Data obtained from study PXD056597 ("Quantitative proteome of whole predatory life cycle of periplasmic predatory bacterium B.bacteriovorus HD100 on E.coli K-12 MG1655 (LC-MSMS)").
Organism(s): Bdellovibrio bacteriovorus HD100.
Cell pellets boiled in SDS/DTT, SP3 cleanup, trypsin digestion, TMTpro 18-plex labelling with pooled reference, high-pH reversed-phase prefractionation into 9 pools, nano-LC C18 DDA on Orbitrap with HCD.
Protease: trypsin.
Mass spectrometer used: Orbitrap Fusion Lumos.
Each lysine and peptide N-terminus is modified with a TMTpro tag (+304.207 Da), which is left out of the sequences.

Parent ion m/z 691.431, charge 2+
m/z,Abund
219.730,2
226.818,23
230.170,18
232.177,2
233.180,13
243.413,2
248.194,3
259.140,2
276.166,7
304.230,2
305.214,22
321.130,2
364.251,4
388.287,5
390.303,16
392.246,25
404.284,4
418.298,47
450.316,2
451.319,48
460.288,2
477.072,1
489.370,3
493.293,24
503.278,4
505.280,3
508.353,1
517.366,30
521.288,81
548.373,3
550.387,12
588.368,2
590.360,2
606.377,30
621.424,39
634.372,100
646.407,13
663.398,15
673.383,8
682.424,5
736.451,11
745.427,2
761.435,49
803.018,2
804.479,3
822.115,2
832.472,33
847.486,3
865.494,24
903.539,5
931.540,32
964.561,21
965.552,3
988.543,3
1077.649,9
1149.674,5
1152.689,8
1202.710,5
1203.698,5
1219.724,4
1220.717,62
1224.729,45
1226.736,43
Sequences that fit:
1. LVEDAVK - 98%
Elemental formula: C50[13C]14H110N10[15N]4O18
Monoisotopic mass: 1380.8474 Da
Matched intensity: 41%
Protein: Putative phosphoenolpyruvate carboxylase (Bd1052, Q6MP17)
Protein positions: 127-133
Residues whose order the peaks leave open: none
Peaks accounted for:
m/z 305.214: intact tag
m/z 390.303: a1
m/z 418.298: b1
m/z 451.319: y1
m/z 489.370: a2
m/z 517.366: b2
m/z 550.387: y2
m/z 621.424: y3
m/z 646.407: b3
m/z 682.424: p-H2O^2
m/z 736.451: y4
m/z 761.435: b4
m/z 804.479: a5
m/z 832.472: b5
m/z 847.486: y5-H2O
m/z 865.494: y5
m/z 903.539: a6
m/z 931.540: b6
m/z 964.561: y6